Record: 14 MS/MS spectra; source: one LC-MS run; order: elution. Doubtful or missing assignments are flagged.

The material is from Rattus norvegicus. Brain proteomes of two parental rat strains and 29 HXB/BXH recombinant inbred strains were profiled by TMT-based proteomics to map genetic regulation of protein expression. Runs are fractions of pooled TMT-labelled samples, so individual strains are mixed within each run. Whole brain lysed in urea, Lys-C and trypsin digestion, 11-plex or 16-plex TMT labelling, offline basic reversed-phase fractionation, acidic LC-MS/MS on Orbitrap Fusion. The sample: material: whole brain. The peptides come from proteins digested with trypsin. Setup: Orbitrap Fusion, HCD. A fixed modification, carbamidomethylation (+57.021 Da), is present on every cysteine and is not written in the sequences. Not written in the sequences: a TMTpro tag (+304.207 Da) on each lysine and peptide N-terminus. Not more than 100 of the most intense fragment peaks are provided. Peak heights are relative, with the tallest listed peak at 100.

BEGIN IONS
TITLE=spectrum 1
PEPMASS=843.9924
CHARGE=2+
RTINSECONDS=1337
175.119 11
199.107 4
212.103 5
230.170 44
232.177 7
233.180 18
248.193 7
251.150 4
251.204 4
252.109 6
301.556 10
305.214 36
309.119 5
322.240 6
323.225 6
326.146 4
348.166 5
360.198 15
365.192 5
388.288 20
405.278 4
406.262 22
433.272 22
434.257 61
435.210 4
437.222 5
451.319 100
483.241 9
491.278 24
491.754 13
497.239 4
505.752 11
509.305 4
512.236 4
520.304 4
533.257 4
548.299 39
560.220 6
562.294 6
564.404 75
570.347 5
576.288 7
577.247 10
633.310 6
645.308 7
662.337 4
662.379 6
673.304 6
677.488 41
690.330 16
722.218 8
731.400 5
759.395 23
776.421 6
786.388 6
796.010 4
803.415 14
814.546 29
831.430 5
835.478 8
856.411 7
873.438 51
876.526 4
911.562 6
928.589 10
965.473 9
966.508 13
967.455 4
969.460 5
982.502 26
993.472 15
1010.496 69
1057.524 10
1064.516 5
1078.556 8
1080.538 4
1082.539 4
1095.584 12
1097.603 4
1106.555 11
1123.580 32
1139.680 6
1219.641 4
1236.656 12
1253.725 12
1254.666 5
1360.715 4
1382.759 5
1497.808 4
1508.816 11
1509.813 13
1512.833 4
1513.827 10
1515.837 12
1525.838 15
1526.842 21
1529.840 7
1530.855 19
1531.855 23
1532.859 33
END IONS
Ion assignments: y1 +K 451.319, y2 +L 564.404, y3 +L 677.488, y4 +H 814.546, y5 +N 928.589, y7 +PN 1139.680, y7++ 570.347, y9 +GG 1253.725, b1 +E 434.257, b2 +G 491.278, b3 +G 548.299, b5 +PN 759.395, b6 +N 873.438, b7 +H 1010.496, b7++ 505.752, b8 +L 1123.580, b8++ 562.294, b9 +L 1236.656, y5-NH3 911.562, b6-NH3 856.411, b7-NH3 993.472, b7-NH3++ 497.239, b8-NH3 1106.555, b9-NH3 1219.641, a1 406.262, a3 520.304, a5 731.400, a7 982.502, a8 1095.584, p-NH3++ 835.478, int. PN 212.103, int. HL 251.150, int. NH 252.109, int. PNN 326.146, int. NHL 365.192, int. PNNHL 576.288, whole tag 305.214
Best match: EGGPNNHLLK (99%)
Backbone bonds with an ion: 8 of 9
Protein: Carboxypeptidase E (Cpe, P15087)
Residues: 204-213
Stretches of unproven order: P4-N5

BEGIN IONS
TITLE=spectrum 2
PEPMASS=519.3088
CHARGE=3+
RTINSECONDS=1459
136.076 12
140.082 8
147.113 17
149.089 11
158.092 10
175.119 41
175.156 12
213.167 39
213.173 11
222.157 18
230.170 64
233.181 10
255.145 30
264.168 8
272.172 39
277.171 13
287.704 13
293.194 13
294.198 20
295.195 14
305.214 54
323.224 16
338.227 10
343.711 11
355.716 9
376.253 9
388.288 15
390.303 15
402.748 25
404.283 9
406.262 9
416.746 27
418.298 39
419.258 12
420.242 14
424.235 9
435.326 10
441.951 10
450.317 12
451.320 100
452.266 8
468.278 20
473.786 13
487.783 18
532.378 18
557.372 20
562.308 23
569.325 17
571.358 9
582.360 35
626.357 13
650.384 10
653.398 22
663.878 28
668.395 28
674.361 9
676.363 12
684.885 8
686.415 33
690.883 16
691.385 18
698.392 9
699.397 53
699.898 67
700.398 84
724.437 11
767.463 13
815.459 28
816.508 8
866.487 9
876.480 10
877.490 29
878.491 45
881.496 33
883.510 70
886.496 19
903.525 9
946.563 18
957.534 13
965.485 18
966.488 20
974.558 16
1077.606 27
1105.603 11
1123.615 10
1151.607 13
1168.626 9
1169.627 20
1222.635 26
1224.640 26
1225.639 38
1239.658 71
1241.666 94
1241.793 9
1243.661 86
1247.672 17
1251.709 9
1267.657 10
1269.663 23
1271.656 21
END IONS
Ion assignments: y1 +K 451.320, y2 +M 582.360, y3 +A 653.398, y4 +A 724.437, b1 +L 418.298, b2++ +R 287.704, b4++ +EE 416.746, b5 +A 903.525, b5++ 452.266, b6 +A 974.558, b6++ 487.783, b7 +M 1105.603, y6-NH3 965.485, b2-NH3 557.372, b3-NH3 686.415, b3-NH3++ 343.711, b4-NH3 815.459, b5-NH3 886.496, b6-NH3 957.534, a1 390.303, a6 946.563, a7 1077.606, whole tag 305.214, y6-NH3 M+1 966.488
Best match: LREEAAMK (99%)
Backbone bonds with an ion: 6 of 7
Stretches of unproven order: none

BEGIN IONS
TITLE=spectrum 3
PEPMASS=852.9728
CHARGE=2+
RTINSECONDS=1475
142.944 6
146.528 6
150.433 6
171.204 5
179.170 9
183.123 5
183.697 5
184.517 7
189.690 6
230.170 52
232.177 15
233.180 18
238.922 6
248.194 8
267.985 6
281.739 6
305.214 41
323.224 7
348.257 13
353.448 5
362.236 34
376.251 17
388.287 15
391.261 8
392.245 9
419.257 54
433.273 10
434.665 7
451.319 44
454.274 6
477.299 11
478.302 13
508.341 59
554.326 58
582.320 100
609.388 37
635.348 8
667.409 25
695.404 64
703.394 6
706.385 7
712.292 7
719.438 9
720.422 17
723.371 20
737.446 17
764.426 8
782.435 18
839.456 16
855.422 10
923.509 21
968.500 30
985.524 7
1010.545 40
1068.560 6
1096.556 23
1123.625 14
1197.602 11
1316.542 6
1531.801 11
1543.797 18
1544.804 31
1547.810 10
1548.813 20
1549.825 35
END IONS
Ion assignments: y1 +K 451.319, y2 +G 508.341, y3 +T 609.388, y4 +Q 737.446, y6 +GE 923.509, y7 +S 1010.545, y8 +I 1123.625, b1 +G 362.236, b2 +G 419.257, b3 +Y 582.320, b4 +I 695.404, b5 +S 782.435, b6 +G 839.456, b7 +E 968.500, b8 +Q 1096.556, b9 +T 1197.602, y4-H2O 719.438, y4-NH3 720.422, b5-H2O 764.426, a2 391.261, a3 554.326, a4 667.409, a8 1068.560, whole tag 305.214
Best match: GGYISGEQTGK (99%)
Backbone bonds with an ion: 10 of 10
Protein: Peroxisomal acyl-coenzyme A oxidase 3 (Acox3, Q63448)
Residues: 610-620
Stretches of unproven order: none

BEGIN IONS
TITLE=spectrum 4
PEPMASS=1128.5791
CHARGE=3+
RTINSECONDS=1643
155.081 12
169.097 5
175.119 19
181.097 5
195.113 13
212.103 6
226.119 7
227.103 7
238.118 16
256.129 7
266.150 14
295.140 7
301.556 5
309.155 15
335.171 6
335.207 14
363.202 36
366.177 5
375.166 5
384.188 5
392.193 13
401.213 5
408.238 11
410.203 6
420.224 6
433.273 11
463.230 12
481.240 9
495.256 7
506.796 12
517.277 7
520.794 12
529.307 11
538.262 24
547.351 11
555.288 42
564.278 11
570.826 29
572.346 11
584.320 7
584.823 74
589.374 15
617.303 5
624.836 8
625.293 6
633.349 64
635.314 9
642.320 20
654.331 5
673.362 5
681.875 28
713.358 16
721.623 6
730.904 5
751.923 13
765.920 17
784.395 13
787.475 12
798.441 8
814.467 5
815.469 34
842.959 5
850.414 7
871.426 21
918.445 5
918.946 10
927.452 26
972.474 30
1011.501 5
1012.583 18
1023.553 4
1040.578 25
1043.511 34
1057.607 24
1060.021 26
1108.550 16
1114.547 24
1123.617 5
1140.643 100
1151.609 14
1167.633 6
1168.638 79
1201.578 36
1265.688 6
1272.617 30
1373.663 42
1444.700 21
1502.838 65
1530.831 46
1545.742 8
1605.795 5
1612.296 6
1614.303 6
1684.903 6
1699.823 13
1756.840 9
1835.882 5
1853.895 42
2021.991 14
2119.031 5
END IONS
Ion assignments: y1 +R 175.119, y6++ 584.823, y7++ +P 633.349, y14 2021.991, y14++ 1011.501, y15++ +P 1060.021, y16++ +P 1108.550, b7 1040.578, b8 +Q 1168.638, b9 +P 1265.688, b17 2119.031, y7-NH3++ 624.836, b8-NH3 1151.609, b13-NH3 1699.823, a7 1012.583, a8 1140.643, int. QPPP 420.224
Best match: MLVSAAYQPPPPCDSLSPERM(ox)EKR (85%); alternatively another sequence or form (15%)
Backbone bonds with an ion: 7 of 23
Protein: PHD-type domain-containing protein (LOC120093163, A0A8I6A0Q2)
Residues: 1-24
Stretches of unproven order: M1-Y7, P11-S17, E19-K23

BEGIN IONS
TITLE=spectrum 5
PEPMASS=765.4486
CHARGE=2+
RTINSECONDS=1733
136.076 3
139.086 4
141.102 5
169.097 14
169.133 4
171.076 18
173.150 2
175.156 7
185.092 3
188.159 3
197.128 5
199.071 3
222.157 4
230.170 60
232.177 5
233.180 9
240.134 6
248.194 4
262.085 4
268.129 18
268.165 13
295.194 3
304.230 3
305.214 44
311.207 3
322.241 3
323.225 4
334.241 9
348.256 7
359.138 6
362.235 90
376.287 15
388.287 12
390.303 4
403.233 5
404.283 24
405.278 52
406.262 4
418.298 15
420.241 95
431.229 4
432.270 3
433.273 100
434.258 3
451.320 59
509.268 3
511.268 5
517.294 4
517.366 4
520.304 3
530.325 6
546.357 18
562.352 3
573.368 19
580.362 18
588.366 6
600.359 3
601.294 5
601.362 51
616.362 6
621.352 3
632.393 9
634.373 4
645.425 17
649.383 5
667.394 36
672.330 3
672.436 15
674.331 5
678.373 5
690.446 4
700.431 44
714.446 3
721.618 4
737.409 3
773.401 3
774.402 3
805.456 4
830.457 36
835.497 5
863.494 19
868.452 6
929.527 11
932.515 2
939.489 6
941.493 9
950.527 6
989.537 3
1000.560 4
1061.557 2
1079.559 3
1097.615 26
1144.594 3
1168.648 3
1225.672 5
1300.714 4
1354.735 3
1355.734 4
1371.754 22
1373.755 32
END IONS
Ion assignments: y1 +K 451.320, y2 +E 580.362, y3 +S 667.394, y4 +Y 830.457, y5 +V 929.527, y6 +A 1000.560, y7 +P 1097.615, y8 +A 1168.648, b1 +G 362.235, b2 +A 433.273, b3 +P 530.325, b4 +A 601.362, b5 +V 700.431, b6 +Y 863.494, b7 +S 950.527, b8 +E 1079.559, y2-H2O 562.352, y3-H2O 649.383, b7-H2O 932.515, b8-H2O 1061.557, a1 334.241, a2 405.278, a4 573.368, a5 672.436, a6 835.497, int. AP-CO 141.102, int. AP 169.097, int. APA 240.134, int. PAV 268.165, int. PAVY 431.229, imm. Y 136.076, whole tag 305.214
Best match: GAPAVYSEK (90%)
Backbone bonds with an ion: 8 of 8
Protein: Unconventional myosin-XVIIIa (Myo18a, D3ZFD0)
Residues: 449-457
Stretches of unproven order: none

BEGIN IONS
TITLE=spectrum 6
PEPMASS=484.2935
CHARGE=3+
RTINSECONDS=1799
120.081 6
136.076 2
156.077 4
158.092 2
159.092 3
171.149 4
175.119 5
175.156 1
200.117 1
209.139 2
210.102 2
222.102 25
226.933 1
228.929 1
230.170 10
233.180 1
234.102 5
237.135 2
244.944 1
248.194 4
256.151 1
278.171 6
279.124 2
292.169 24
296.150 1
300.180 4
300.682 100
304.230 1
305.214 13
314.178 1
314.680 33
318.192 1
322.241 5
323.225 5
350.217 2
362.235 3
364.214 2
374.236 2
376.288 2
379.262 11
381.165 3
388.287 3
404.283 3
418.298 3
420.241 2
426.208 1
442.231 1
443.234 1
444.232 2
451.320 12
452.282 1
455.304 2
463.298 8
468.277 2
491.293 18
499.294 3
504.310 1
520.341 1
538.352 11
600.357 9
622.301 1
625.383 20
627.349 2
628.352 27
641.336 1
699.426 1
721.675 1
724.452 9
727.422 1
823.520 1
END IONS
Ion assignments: y1 +K 451.320, y2 +S 538.352, y3 +S 625.383, y4 +V 724.452, y5 +V 823.520, b1 +W 491.293, b2 +H 628.352, b2++ 314.680, b3 +V 727.422, b3++ 364.214, y2-H2O 520.341, a1 463.298, a2 600.357, a3 699.426, imm. W 159.092, whole tag 305.214
Best match: WHVVSSK (99%)
Backbone bonds with an ion: 6 of 6
Protein: Microtubule-actin cross-linking factor 1 (Macf1, D3ZHV2)
Residues: 4465-4471
Stretches of unproven order: none

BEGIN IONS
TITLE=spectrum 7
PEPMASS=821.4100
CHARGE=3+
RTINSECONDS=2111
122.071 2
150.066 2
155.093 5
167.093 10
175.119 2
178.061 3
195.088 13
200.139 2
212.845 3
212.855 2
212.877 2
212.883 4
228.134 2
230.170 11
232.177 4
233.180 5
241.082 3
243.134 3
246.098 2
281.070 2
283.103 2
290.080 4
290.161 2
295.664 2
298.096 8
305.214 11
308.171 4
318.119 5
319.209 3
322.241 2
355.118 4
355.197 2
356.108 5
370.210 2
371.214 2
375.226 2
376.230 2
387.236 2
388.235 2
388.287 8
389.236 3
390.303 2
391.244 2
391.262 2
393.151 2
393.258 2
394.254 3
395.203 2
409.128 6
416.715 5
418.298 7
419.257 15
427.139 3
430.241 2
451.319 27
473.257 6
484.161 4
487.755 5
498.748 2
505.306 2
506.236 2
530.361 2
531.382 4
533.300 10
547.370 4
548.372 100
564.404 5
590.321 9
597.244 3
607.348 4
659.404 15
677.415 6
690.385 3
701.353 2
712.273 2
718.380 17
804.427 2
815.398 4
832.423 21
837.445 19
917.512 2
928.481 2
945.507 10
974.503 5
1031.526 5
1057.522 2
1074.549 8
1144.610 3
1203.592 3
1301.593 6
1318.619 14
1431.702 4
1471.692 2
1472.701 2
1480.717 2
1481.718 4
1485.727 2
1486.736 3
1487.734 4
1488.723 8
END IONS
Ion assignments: y1 +K 451.319, y2 +P 548.372, y3 +E 677.415, y4 +C 837.445, y5 +H 974.503, y5++ 487.755, y6 +G 1031.526, y7 +L 1144.610, b1 +N 419.257, b2 +N 533.300, b3 +G 590.321, b4 +Q 718.380, b5 +N 832.423, b6 +L 945.507, b7 +E 1074.549, b8 +E 1203.592, b9 +D 1318.619, b10 +L 1431.702, b11 +G 1488.723, y2-H2O 530.361, y3-H2O 659.404, b4-NH3 701.353, b6-NH3 928.481, b7-NH3 1057.522, b9-NH3 1301.593, b11-NH3 1471.692, a1 391.262, a2 505.306, a4 690.385, a5 804.427, a6 917.512, int. GH-CO 167.093, int. GH 195.088, int. NL-CO 200.139, int. NL 228.134, int. LE 243.134, int. CE 290.080, int. HC 298.096, int. LGH 308.171, int. GHC 355.118, int. HCE-H2O 409.128, int. HCE 427.139, int. GHCE 484.161, whole tag 305.214, b11-NH3 M+1 1472.701
Best match: NNGQNLEEDLGHCEPK (99%)
Backbone bonds with an ion: 15 of 15
Protein: GrpE protein homolog 1, mitochondrial (Grpel1, P97576)
Residues: 35-50
Stretches of unproven order: none

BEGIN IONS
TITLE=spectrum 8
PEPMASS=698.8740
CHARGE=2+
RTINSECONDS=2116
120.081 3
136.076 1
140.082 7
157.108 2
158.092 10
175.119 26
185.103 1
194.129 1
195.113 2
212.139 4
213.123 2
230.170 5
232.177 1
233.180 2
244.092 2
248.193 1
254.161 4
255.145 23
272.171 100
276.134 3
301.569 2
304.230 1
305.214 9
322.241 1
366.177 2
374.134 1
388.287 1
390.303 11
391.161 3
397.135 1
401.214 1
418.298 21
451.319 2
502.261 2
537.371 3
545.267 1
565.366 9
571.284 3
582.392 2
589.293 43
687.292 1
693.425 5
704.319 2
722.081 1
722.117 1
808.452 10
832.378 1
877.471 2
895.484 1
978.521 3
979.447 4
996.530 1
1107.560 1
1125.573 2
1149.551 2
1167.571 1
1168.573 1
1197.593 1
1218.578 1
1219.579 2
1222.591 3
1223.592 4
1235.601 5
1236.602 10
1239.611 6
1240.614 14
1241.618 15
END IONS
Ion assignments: y1 +R 175.119, y2 +P 272.171, y3 +E 401.214, y4 +T 502.261, y5 +S 589.293, y6 +D 704.319, y7 +Q 832.378, y8 +F 979.447, b1 +L 418.298, b2 +F 565.366, b3 +Q 693.425, b4 +D 808.452, b5 +S 895.484, b6 +T 996.530, b7 +E 1125.573, y1-H2O 157.108, y1-NH3 158.092, y2-H2O 254.161, y2-NH3 255.145, y5-H2O 571.284, y6-NH3 687.292, b5-H2O 877.471, b6-H2O 978.521, b7-H2O 1107.560, a1 390.303, a2 537.371, int. QD 244.092, int. FQ 276.134, int. FQD 391.161, imm. F 120.081, whole tag 305.214
Best match: LFQDSTEPR (99%)
Backbone bonds with an ion: 8 of 8
Protein: Tankyrase 1 binding protein 1 (Tnks1bp1, D3ZF26)
Residues: 1582-1590
Stretches of unproven order: none

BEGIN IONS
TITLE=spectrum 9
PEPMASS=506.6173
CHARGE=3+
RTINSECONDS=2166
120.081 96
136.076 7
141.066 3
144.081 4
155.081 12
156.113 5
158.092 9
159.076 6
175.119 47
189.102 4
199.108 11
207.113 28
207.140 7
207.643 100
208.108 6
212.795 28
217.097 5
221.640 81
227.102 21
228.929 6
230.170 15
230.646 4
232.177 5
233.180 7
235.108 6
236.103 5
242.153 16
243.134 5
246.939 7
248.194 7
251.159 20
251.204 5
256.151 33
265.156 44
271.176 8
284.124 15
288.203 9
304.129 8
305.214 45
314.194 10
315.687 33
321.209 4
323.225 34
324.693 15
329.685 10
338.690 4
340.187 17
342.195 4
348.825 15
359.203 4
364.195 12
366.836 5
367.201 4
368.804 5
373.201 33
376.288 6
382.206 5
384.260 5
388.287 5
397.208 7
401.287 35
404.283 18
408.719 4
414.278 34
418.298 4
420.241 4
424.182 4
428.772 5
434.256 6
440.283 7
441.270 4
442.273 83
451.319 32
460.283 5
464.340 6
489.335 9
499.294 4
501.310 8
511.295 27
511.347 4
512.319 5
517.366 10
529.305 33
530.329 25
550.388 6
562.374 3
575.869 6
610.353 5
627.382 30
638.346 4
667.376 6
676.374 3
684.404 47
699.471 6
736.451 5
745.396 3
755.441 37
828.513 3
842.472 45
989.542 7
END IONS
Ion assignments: y1 +R 175.119, y2 +L 288.203, y3 +L 401.287, y4 +E 530.329, y5 +P 627.382, y5++ 314.194, y6 +G 684.404, y7 +A 755.441, y8 +S 842.472, y9 +F 989.542, b1 +H 442.273, b1++ 221.640, b2 +S 529.305, b2++ 265.156, b3 +F 676.374, b3++ 338.690, b4++ +S 382.206, y1-NH3 158.092, y2-NH3 271.176, y3-NH3 384.260, y4-H2O 512.319, y5-NH3 610.353, y6-NH3 667.376, b2-H2O 511.295, b2-H2O++ 256.151, b3-H2O++ 329.685, b4-H2O 745.396, b4-H2O++ 373.201, b5-H2O++ 408.719, a1 414.278, a2 501.310, int. SA-H2O 141.066, int. GP 155.081, int. SA 159.076, int. PE-CO 199.108, int. SF-CO 207.113, int. SF-H2O 217.097, int. PE 227.102, int. SF 235.108, int. EL 243.134, int. GPE 284.124, int. PEL 340.187, int. GPEL 397.208, imm. F 120.081, whole tag 305.214
Best match: HSFSAGPELLR (99%)
Backbone bonds with an ion: 10 of 10
Stretches of unproven order: none

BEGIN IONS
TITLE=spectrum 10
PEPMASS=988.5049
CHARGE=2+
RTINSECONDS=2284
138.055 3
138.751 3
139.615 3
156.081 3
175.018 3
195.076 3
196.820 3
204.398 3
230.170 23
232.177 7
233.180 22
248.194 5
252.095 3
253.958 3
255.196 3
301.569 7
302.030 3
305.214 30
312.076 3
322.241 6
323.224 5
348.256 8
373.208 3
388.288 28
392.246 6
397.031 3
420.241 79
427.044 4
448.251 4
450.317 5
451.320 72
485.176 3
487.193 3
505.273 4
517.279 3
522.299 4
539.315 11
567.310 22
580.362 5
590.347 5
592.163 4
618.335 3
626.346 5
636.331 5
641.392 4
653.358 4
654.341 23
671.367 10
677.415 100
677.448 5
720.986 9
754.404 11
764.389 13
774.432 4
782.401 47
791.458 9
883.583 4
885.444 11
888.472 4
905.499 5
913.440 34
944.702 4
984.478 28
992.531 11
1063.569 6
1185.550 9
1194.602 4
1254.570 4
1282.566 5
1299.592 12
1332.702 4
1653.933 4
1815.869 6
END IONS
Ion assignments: y1 +K 451.320, y2 +E 580.362, y3 +P 677.415, y4 +N 791.458, y5 +N 905.499, y6 +S 992.531, y7 +A 1063.569, y8 +M 1194.602, b1 +D 420.241, b2 +F 567.310, b3 +S 654.341, b4 +Q 782.401, b5 +M 913.440, b6 +A 984.478, b8 +SN 1185.550, b9 +N 1299.592, y4-NH3 774.432, y5-NH3 888.472, b3-H2O 636.331, b4-H2O 764.389, b9-NH3 1282.566, a1 392.246, a2 539.315, a3 626.346, a4 754.404, a5 885.444, whole tag 305.214
Best match: DFSQMASNNPEK (99%)
Backbone bonds with an ion: 11 of 11
Stretches of unproven order: none

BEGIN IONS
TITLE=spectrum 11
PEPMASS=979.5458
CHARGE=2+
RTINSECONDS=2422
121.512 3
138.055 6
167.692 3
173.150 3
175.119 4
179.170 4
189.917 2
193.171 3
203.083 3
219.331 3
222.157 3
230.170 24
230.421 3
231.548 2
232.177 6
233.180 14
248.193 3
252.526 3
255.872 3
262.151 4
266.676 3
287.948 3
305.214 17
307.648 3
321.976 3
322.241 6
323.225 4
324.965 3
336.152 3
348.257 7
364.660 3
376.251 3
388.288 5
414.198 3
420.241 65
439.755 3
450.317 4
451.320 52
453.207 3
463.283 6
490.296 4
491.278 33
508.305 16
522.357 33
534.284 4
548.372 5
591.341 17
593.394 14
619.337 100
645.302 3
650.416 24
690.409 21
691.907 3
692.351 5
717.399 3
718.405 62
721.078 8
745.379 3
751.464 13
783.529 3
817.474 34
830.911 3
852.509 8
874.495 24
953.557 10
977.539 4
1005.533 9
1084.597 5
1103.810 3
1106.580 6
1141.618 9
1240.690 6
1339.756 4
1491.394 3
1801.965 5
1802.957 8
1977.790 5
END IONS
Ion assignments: y1 +K 451.320, y2 +A 522.357, y3 +A 593.394, y4 +G 650.416, y5 +T 751.464, y6 +T 852.509, y7 +T 953.557, y8 +M 1084.597, y9 +G 1141.618, y10 +V 1240.690, y11 +V 1339.756, b1 +D 420.241, b2 +A 491.278, b3 +Q 619.337, b4 +V 718.405, b5 +V 817.474, b6 +G 874.495, b7 +M 1005.533, b8 +T 1106.580, y8-NH3++ 534.284, a2 463.283, a3 591.341, a4 690.409, a7 977.539, whole tag 305.214
Best match: DAQVVGMTTTGAAK (99%)
Backbone bonds with an ion: 13 of 13
Stretches of unproven order: none

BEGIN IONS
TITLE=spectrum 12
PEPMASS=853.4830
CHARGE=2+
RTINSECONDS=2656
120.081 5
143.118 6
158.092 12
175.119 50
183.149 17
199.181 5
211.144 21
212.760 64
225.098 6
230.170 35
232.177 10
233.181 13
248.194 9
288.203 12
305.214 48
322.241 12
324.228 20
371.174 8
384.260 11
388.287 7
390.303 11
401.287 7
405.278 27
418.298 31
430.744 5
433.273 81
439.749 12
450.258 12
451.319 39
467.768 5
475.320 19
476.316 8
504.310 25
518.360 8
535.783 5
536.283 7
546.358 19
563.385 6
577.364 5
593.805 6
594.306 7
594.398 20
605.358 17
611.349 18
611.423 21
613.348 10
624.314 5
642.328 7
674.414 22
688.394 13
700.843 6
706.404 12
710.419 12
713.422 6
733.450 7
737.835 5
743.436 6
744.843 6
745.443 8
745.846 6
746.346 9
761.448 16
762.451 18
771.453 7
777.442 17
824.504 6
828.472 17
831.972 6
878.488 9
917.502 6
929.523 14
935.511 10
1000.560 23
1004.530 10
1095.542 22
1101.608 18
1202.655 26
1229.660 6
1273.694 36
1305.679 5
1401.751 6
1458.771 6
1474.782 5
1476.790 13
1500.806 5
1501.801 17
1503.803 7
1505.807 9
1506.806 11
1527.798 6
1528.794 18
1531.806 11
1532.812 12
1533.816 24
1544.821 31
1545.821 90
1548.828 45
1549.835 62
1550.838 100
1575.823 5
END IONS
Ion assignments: y1 +R 175.119, y2 +I 288.203, y3 +L 401.287, y5 +PL 611.423, y6 +C 771.453, y7 +G 828.472, y8 +T 929.523, y9 +A 1000.560, y10 +T 1101.608, y11 +T 1202.655, y12 +A 1273.694, b1 +Q 433.273, b2 +A 504.310, b3 +T 605.358, b4 +T 706.404, b5 +A 777.442, b6 +T 878.488, b7 +G 935.511, b8 +C 1095.542, b10 +PL 1305.679, y1-NH3 158.092, y3-NH3 384.260, y5-NH3 594.398, b4-H2O 688.394, b7-H2O 917.502, a1 405.278, a2 476.316, a3 577.364, int. PLL 324.228, int. CPL 371.174, whole tag 305.214
Best match: QATTATGCPLLIR (99%)
Backbone bonds with an ion: 11 of 12
Protein: Myotubularin related protein 7 (Mtmr7, A0A8I6GGY0)
Residues: 85-97
Stretches of unproven order: P9-L10

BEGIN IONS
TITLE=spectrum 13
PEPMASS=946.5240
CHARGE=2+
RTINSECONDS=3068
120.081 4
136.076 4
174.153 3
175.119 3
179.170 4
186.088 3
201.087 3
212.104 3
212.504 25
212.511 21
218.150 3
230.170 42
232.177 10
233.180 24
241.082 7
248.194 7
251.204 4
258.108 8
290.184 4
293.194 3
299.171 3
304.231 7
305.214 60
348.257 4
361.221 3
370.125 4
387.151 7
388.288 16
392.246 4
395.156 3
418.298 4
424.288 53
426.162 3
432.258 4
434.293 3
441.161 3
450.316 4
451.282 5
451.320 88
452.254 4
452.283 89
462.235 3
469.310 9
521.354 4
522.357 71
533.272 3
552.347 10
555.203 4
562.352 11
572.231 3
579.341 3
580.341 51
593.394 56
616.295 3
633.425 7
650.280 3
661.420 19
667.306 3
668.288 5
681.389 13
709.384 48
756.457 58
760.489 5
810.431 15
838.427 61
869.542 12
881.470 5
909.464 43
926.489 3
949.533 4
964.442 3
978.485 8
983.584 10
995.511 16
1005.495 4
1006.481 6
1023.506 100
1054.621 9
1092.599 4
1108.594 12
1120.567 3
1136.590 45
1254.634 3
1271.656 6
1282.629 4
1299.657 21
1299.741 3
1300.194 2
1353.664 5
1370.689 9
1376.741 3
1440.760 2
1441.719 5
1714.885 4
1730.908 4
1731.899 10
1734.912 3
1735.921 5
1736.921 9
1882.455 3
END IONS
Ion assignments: y1 +K 451.320, y2 +A 522.357, y3 +A 593.394, y4 +Y 756.457, y5 +L 869.542, y6 +N 983.584, y7 +A 1054.621, y10 +QEE 1440.760, b1 +F 452.283, b2 +Q 580.341, b3 +E 709.384, b4 +E 838.427, b5 +A 909.464, b6 +N 1023.506, b7 +L 1136.590, b8 +Y 1299.657, b9 +A 1370.689, b10 +A 1441.719, y1-NH3 434.293, b6-H2O 1005.495, b6-NH3 1006.481, b8-NH3 1282.629, b9-NH3 1353.664, a1 424.288, a2 552.347, a3 681.389, a4 810.431, a5 881.470, a6 995.511, a7 1108.594, a8 1271.656, int. AN 186.088, int. EA 201.087, int. QE 258.108, int. ANL 299.171, int. QEE 387.151, int. ANLY 462.235, imm. F 120.081, imm. Y 136.076, whole tag 305.214
Best match: FQEEANLYAAK (50%); alternatively FQEEANIYAAK (50%)

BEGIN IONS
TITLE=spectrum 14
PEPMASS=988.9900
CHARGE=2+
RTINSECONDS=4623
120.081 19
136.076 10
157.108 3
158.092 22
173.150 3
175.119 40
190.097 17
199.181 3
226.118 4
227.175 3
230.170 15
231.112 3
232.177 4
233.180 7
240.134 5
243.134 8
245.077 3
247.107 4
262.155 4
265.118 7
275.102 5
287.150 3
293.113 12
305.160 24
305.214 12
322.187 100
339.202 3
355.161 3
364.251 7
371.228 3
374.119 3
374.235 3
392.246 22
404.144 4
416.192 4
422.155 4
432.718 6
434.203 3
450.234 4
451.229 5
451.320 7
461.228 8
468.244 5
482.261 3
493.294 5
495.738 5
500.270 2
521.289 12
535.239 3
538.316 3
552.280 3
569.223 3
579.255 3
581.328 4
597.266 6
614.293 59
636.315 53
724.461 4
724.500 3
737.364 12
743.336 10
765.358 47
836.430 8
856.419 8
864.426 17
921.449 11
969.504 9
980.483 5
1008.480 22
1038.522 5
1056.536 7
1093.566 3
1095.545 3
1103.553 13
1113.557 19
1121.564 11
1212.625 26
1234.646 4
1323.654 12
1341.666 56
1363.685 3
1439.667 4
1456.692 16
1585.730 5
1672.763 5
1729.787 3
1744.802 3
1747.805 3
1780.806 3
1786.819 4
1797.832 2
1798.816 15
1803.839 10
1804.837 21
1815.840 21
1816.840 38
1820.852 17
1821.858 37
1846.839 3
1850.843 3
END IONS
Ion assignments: y1 +R 175.119, y2 +F 322.187, y3 +E 451.229, y4 +Y 614.293, y5 +E 743.336, y6 +I 856.419, y7 +L 969.504, y8 +S 1056.536, y9 +G 1113.557, y10 +V 1212.625, y11 +E 1341.666, y12 +D 1456.692, y13 +E 1585.730, b1 +S 392.246, b2 +E 521.289, b3 +D 636.315, b4 +E 765.358, b5 +V 864.426, b6 +G 921.449, b7 +S 1008.480, b8 +L 1121.564, b9 +I 1234.646, b10 +E 1363.685, y1-H2O 157.108, y1-NH3 158.092, y2-NH3 305.160, y3-NH3 434.203, y4-NH3 597.266, y8-H2O 1038.522, y9-H2O 1095.545, y11-H2O 1323.654, y12-NH3 1439.667, b8-H2O 1103.553, a1 364.251, a2 493.294, a4 737.364, a5 836.430, a8 1093.566, p-NH3++ 980.483, int. LI-CO 199.181, int. LI 227.175, int. IE 243.134, int. ED 245.077, int. EY-CO 265.118, int. EY-H2O 275.102, int. EY 293.113, int. GSLI 371.228, int. EDE 374.119, int. EYE-H2O 404.144, int. EYE 422.155, int. IEYE 535.239, int. EYEF 569.223, imm. F 120.081, imm. Y 136.076, whole tag 305.214
Best match: SEDEVGSLIEYEFR (99%)
Backbone bonds with an ion: 13 of 13
Protein: Integrin subunit alpha 6 (Itga6, A0ABK0LL92)
Residues: 861-874
Stretches of unproven order: none